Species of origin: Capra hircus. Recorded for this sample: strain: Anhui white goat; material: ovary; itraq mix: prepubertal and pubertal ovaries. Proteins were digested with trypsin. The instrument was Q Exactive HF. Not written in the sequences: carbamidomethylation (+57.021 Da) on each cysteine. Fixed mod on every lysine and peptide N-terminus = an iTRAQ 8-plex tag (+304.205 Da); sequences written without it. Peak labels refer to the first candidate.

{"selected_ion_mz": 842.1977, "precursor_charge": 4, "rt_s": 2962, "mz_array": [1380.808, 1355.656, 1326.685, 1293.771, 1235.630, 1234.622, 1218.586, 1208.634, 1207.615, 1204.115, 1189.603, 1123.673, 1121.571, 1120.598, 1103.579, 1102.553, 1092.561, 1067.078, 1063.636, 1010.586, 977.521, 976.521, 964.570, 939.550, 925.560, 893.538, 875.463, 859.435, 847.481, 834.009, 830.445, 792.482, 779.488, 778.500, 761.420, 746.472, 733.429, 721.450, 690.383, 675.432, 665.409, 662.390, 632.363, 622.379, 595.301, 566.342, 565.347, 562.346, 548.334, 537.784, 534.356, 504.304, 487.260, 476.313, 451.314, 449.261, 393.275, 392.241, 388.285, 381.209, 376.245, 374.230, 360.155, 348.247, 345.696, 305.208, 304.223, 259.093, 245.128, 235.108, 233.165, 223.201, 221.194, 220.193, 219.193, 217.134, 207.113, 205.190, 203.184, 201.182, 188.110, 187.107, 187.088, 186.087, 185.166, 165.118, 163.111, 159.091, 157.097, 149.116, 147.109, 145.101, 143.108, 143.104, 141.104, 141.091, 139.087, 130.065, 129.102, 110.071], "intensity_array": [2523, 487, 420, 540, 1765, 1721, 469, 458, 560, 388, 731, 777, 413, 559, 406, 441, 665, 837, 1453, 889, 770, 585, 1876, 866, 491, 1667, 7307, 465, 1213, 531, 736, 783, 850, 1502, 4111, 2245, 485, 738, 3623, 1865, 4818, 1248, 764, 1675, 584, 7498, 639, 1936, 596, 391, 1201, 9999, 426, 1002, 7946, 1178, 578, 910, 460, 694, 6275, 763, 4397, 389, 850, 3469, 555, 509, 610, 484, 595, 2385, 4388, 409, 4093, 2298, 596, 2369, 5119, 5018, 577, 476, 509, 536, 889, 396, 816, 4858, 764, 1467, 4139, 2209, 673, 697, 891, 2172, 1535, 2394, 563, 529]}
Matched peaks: 159.091 immonium W | 305.208 cleaved tag | 360.155 internal-PFD | 376.245 b(1) | 451.314 y(1) | 476.313 a(2) | 504.304 b(2) | 548.334 y(2)-H2O | 566.342 y(2) | 662.390 a(3) | 665.409 y(3) | 690.383 b(3) | 733.429 a(4) | 761.420 b(4) | 778.500 y(4) | 847.481 internal-PSKTE | 875.463 b(5) | 925.560 y(5) | 976.521 b(12)++ | 1102.553 b(7)-NH3
Likeliest peptide: AQWANPFDPSKTEEGSSFLVDK [confident]
Theoretical neutral mass: 3364.7707 Da
Mass error: -2.7 ppm
Backbone bonds with an ion: 11 of 21
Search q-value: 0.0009
Source protein: Thyroxine-binding globulin (SERPINA7, A0A452EC15)
Position in protein: 230-251
Precursor neutral mass: 3364.762 Da
Stretches of unproven order: P6-T12, E13-S17
Likely interfering peptide: SGILAFAVGNK/2 at m/z 843.01, with 449.261 b(2) | 562.346 b(3) | 622.379 y(3) | 675.432 b(4) | 721.450 y(4) | 792.482 y(5) | 893.538 b(6) | 939.550 y(6) | 964.570 b(7) | 1010.586 y(7) | 1063.636 b(8) | 1123.673 y(8) | 1293.771 y(10)